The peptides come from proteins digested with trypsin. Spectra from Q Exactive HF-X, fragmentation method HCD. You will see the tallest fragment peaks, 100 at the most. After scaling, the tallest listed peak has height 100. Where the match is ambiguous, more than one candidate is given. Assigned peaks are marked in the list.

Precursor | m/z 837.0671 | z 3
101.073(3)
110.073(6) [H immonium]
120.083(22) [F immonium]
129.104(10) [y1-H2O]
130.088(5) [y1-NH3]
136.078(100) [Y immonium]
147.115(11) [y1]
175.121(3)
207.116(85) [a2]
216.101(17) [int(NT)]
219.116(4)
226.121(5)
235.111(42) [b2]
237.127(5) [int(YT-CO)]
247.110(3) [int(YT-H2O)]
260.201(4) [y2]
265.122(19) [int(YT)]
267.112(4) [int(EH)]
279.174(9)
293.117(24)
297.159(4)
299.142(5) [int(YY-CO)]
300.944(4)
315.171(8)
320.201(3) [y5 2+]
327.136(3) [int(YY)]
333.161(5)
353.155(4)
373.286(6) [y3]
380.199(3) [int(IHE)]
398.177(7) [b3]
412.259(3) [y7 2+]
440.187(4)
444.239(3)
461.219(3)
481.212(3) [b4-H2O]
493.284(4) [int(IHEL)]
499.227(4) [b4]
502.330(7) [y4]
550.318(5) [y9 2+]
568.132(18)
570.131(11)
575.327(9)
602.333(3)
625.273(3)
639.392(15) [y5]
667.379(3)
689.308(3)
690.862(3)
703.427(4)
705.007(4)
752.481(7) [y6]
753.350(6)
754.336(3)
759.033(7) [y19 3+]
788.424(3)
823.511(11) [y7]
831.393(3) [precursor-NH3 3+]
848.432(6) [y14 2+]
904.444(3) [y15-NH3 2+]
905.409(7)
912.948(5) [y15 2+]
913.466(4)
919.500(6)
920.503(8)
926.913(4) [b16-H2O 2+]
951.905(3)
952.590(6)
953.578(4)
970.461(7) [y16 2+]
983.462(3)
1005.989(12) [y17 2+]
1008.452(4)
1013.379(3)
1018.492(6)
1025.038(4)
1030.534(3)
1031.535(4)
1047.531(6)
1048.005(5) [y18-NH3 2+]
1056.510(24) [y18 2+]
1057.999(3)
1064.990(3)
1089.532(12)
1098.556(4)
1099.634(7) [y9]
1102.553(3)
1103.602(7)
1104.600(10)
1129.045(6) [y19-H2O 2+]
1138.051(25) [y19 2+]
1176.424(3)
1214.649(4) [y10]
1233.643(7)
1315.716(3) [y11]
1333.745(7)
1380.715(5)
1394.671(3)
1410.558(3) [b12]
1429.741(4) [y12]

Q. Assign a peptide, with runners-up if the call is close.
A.
- AYYTADEHENTDFEAIHELIK (99%)